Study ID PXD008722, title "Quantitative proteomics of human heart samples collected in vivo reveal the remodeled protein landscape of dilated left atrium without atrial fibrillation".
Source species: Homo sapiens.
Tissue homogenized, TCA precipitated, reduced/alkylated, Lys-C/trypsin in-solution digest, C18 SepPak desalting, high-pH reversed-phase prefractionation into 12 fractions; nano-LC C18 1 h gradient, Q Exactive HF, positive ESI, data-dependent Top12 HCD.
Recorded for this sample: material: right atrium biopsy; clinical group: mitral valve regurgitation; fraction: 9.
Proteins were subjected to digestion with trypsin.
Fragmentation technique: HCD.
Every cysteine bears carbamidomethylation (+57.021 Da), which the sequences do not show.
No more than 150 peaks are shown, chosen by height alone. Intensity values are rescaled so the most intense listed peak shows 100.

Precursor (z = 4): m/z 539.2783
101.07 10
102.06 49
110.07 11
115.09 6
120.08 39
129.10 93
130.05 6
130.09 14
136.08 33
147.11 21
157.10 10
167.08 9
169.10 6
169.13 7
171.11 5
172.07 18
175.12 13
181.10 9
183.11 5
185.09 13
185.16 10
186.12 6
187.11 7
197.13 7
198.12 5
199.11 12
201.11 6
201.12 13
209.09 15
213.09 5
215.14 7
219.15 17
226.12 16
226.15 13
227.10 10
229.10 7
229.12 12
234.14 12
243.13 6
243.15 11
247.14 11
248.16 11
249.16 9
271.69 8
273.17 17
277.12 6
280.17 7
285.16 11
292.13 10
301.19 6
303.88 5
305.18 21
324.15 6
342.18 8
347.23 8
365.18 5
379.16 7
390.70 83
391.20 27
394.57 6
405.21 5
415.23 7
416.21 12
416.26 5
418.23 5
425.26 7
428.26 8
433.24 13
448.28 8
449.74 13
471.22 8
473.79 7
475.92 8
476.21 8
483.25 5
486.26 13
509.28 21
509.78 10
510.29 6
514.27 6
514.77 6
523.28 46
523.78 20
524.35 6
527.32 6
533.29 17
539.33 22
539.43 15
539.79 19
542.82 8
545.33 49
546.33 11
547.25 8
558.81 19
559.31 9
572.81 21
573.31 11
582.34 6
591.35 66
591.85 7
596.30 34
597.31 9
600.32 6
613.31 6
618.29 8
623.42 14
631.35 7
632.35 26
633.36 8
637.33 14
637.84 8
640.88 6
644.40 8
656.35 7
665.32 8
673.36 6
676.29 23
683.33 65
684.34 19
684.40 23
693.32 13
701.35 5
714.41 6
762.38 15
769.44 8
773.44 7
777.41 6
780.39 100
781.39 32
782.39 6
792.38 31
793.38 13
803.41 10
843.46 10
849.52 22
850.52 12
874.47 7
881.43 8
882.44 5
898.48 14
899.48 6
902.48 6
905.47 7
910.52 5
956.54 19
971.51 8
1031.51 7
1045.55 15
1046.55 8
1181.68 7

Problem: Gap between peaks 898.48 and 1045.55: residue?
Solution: Taking the difference yields 147.07, in agreement with phenylalanine (F), residue mass 147.07.

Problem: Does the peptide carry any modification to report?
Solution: No reportable modification.

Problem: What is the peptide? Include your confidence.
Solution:
1) NKGKPMLEFVETPSYQASK 0.99

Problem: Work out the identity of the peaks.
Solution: [(780.39, "y7+"), (129.10, "y1-H2O+"), (390.70, "y7++"), (683.33, "y6+"), (102.06, "immonium E"), (523.28, "b9++"), (120.08, "immonium F"), (596.30, "y5+"), (136.08, "immonium Y"), (781.39, "y7+ isotope"), (391.20, "y7++ isotope"), (147.11, "y1+"), (572.81, "b10++"), (305.18, "y3+"), (523.78, "b9++ isotope"), (684.34, "y6+ isotope"), (226.12, "b2-NH3+"), (1045.55, "b9+"), (762.38, "y7-H2O+"), (637.33, "b11++"), (898.48, "b8+"), (130.09, "y1-NH3+"), (433.24, "y4+"), (449.74, "b8++"), (416.21, "y4-NH3+"), (234.14, "y2+"), (573.31, "b10++ isotope"), (243.15, "b2+"), (101.07, "immonium Q"), (597.31, "y5+ isotope"), (769.44, "b7+"), (637.84, "b11++ isotope"), (547.25, "int PSYQA"), (1046.55, "b9+ isotope"), (342.18, "int PML"), (618.29, "int PMLEF"), (428.26, "b4+"), (665.32, "y6-H2O+"), (476.21, "int PSYQ"), (881.43, "y8+"), (656.35, "b6+"), (415.23, "y4-H2O+"), (379.16, "int SYQ"), (514.77, "b9-NH3++"), (899.48, "b8+ isotope"), (514.27, "b9-H2O++"), (782.39, "y7+ 2nd isotope"), (882.44, "y8+ isotope")]

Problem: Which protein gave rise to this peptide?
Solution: Nebulette (NEBL, O76041), residues 346 to 364.

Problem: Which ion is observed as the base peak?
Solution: At m/z 780.39 the ion is y7+, which denotes the last 7 residues (PSYQASK), charge 1+.

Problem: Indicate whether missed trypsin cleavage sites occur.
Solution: Missed sites: 1, after K2.